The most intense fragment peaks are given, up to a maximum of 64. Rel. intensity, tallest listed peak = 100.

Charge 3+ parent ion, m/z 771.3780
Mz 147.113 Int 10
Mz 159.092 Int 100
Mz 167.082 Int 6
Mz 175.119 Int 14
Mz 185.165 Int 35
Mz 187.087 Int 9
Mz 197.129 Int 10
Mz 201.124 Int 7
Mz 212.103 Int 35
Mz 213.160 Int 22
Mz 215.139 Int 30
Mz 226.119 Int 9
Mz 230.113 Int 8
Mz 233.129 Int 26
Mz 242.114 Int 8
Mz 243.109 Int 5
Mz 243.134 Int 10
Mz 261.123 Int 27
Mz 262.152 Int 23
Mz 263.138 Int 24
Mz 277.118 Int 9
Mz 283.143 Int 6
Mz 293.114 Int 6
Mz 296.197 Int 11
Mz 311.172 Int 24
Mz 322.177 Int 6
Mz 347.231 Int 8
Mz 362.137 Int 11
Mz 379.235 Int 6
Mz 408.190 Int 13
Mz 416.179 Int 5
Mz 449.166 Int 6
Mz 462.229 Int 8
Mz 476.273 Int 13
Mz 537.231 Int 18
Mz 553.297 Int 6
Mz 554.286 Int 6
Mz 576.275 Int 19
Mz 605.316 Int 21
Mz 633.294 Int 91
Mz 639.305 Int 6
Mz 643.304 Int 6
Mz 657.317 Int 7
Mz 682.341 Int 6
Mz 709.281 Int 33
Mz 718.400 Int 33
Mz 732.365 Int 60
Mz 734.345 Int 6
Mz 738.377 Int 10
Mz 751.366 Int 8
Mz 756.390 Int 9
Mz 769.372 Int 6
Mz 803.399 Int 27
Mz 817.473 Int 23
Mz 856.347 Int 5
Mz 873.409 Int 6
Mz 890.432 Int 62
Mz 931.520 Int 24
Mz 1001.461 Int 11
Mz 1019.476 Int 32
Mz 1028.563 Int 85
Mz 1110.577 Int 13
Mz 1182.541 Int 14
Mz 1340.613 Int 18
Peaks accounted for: [(147.113, "y1"), (159.092, "imm. W"), (215.139, "a2"), (243.134, "b2"), (311.172, "int. PNV"), (322.177, "b3-H2O"), (347.231, "y3"), (408.190, "int. PYF"), (449.166, "int. FEGD"), (476.273, "y4"), (553.297, "int. PNVLE"), (605.316, "y5"), (682.341, "int. PNVLEE"), (709.281, "int. PYFEGD"), (718.400, "y6"), (817.473, "y7"), (931.520, "y8"), (1028.563, "y9")]
Suggested sequence: ELPYFEGDFWPNVLEESIK 0.99
Modifications: none
Theoretical neutral mass: 2311.1049 Da
Explained intensity: 37%
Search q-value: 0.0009

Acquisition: Sample: Homo sapiens. Sample details: material: cells; extract: streptavidin pull-down of biotinylated proteins. Proteins were digested with trypsin. The mass spectrometer was Q Exactive HF. Fragments with a clear isotope pattern were recalculated as singly charged ions.